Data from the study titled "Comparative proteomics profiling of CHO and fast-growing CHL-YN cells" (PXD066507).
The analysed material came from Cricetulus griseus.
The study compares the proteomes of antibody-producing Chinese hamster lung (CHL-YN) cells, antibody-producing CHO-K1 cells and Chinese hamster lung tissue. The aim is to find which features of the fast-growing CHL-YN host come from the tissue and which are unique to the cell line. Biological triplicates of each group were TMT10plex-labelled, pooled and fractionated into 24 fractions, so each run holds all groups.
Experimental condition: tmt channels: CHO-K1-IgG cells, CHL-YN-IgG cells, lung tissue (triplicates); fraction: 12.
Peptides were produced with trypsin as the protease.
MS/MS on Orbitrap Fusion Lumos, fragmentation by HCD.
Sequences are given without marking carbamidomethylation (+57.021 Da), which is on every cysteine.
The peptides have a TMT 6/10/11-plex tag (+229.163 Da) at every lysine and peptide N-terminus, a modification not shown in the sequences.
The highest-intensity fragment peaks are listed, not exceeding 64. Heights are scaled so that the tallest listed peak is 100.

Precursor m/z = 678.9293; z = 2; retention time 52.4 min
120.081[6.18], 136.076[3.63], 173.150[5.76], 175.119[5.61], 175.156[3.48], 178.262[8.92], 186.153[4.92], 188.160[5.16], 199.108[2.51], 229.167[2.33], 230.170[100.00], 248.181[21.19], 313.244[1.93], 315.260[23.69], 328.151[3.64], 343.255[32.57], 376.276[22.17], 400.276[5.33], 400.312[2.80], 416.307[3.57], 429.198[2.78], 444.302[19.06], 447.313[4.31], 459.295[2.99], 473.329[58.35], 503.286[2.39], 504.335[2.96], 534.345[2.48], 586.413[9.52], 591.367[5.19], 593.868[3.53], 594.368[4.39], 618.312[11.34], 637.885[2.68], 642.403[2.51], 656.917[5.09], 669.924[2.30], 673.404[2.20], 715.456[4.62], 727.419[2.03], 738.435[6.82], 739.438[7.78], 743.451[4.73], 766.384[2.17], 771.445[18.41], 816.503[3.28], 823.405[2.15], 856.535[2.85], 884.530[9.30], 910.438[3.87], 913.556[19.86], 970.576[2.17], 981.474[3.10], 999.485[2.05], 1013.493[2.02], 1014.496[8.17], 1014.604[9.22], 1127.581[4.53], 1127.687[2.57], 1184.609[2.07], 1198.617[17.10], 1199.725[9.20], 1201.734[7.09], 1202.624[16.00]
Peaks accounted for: 199.108 = int(TP); 230.170 = whole tag; 315.260 = a1; 328.151 = int(PTE); 343.255 = b1; 376.276 = y1; 416.307 = a2; 429.198 = int(TPTE); 444.302 = b2; 473.329 = y2; 586.413 = y3; 642.403 = b4; 669.924 = parent-H2O++; 715.456 = y4; 743.451 = a5; 771.445 = b5; 816.503 = y5; 856.535 = a6; 884.530 = b6; 913.556 = y6; 1014.604 = y7
Proposed sequence: ITPTELPK
Estimated probability: 0.99
Runners-up: none in contention
Calculated monoisotopic mass: 1355.8430 Da | Precursor mass error: +0.8 ppm | Backbone bonds with an ion: 7 of 7 | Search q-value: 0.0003 | Neutral mass: 1355.844 Da | Residues whose order the peaks leave open: none